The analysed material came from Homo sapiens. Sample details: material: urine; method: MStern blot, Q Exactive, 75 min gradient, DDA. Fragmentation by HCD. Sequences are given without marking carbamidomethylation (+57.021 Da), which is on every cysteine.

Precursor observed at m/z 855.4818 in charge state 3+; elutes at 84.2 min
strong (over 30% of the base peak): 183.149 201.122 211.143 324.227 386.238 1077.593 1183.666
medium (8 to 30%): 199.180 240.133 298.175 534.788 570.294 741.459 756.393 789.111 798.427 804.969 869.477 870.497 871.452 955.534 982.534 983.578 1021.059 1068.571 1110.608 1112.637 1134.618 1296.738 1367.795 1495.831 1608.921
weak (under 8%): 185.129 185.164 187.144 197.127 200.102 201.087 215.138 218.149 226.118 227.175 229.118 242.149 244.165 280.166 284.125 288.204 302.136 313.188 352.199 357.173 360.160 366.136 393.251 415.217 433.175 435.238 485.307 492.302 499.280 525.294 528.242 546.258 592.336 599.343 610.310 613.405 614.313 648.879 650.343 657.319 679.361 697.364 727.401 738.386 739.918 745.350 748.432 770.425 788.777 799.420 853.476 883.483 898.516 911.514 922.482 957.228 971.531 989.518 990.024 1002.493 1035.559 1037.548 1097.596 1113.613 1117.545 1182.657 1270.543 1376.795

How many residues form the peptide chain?
The peptide is 24 residues long.

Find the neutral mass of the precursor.
(m/z − 1.00728) × 3 = 2563.424 Da.

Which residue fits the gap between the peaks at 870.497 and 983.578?
Gap: 113.081 | Match: leucine or isoleucine (L/I) | Residue mass: 113.084

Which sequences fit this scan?
SLPLLMDSVIQALAELEQKVPAAK
Certainty: 99%

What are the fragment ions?
y4 (386.238) | internal-LP (211.143) | internal-LP-CO (183.149) | y11 (1183.666) | internal-LPL (324.227) | y20++ (1077.593) | b2 (201.122) | y9 (983.578) | y19++ (1021.059) | y8 (870.497) | y10 (1112.637) | internal-PLLMD (570.294) | y12 (1296.738) | y14 (1495.831) | y13 (1367.795) | b3 (298.175) | y18++ (955.534) | y20-H2O++ (1068.571) | y7 (741.459) | internal-PAA (240.133) | internal-LL-CO (199.180) | y15 (1608.921) | y15++ (804.969) | internal-IQ (242.149) | y2 (218.149) | y5 (485.307) | internal-QA (200.102) | y22++ (1182.657) | y22+++ (788.777) | y6 (613.405) | internal-AE (201.087) | internal-LL (227.175) | b7 (770.425) | y14-NH3++ (739.918) | y12++ (648.879) | internal-MDSV (433.175) | internal-DSV-H2O (284.125) | b4-H2O (393.251) | internal-DSV (302.136) | y11++ (592.336) | internal-VP (197.127) | y9++ (492.302) | y14++ (748.432) | b3-H2O (280.166) | internal-DSVI (415.217) | y8-NH3 (853.476) | internal-IQA (313.188) | internal-AL (185.129) | internal-LMD (360.160)